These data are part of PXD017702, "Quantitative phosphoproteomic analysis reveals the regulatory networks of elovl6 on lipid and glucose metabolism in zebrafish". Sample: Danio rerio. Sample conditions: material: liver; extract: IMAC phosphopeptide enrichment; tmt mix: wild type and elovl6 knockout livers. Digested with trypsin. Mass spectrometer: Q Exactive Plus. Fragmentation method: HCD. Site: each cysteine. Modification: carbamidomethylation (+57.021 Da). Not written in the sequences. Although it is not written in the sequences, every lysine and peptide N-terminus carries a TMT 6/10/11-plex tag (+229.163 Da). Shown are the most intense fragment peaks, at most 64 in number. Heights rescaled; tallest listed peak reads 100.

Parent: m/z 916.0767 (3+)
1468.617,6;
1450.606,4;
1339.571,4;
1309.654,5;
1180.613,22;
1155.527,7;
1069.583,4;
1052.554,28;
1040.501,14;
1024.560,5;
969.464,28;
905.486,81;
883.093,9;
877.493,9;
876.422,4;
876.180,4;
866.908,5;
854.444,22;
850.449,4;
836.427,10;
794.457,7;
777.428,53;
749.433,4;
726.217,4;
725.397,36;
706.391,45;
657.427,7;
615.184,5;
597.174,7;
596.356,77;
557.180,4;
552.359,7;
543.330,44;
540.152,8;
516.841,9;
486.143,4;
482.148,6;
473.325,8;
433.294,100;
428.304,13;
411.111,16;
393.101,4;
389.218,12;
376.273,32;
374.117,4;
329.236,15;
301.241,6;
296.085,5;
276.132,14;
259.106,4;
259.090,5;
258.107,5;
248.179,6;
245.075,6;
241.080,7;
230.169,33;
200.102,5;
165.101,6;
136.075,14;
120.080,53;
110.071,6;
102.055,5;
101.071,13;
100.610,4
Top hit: VVDYAQFQES(+79.97)DDADEEYGK, probability 99%
Elemental formula: C111[13C]8H175N24[15N]2O46P | Calculated mass: 2745.2100 Da | Precursor mass error: -0.6 ppm | Intensity explained: 83% | Bonds covered: 17 of 18 | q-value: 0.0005 | Protein: Nuclear ubiquitous casein and cyclin-dependent kinase substrate 1b (nucks1b, A6H8R5) | Taxon: Danio rerio | Order not shown by the fragments: S10-D11
Fragment assignments:
- y1, 376.273
- y2, 433.294
- y3, 596.356
- y4, 725.397
- y5, 854.444
- y6, 969.464
- y7, 1040.501
- y8, 1155.527
- b1, 329.236
- b2, 428.304
- b3, 543.330
- b4, 706.391
- b5, 777.428
- b6, 905.486
- b7, 1052.554
- b8, 1180.613
- b9, 1309.654
- y5-H2O, 836.427
- y10-H3PO4, 1339.571
- y11-H3PO4, 1468.617
- a1, 301.241
- a5, 749.433
- a6, 877.493
- a7, 1024.560
- int. AQ, 200.102
- int. EE-H2O, 241.080
- int. DE, 245.075
- int. QE, 258.107
- int. EE, 259.090
- int. QF, 276.132
- int. DEE, 374.117
- immonium Q, 101.071
- immonium E, 102.055
- immonium F, 120.080
- immonium Y, 136.075
- intact tag, 230.169